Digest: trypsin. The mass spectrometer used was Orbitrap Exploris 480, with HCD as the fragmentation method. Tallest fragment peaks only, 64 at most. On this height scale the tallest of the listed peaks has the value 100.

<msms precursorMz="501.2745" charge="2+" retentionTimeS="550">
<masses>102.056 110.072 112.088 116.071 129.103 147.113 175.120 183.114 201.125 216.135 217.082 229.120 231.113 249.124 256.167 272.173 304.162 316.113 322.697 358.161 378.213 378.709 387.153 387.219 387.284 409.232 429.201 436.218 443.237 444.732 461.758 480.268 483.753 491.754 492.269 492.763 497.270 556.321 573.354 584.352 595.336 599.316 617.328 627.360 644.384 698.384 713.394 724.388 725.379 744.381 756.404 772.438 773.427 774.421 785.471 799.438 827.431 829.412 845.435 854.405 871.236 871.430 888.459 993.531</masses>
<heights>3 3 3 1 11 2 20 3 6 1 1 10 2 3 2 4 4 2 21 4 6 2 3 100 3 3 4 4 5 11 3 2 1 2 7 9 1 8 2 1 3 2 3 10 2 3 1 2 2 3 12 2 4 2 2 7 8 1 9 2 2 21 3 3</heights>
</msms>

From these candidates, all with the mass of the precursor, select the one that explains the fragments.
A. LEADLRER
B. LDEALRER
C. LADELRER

Answer: B, LDEALRER. How many b and y ions does each candidate match? 8 for A, 14 for B and 8 for C.

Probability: 99%
Peak identities:
387.22: y(6)^2+
871.43: y(7)-17
322.70: y(5)^2+
175.12: y(1)
756.40: y(6)-17
444.73: y(7)^2+
229.12: b(2)
627.36: y(5)-17
492.76: parent-17^2+
556.32: y(4)-17
827.43: b(7)
492.27: parent-18^2+
799.44: a(7)
201.13: a(2)
378.21: y(6)-18^2+
443.24: y(3)-17
358.16: b(3)
436.22: y(7)-17^2+
773.43: y(6)
304.16: y(2)
429.20: b(4)
112.09: immonium R-17
698.38: b(6)
888.46: y(7)
102.06: immonium E
378.71: y(6)-17^2+
316.11: int(DEA)
573.35: y(4)
644.38: y(5)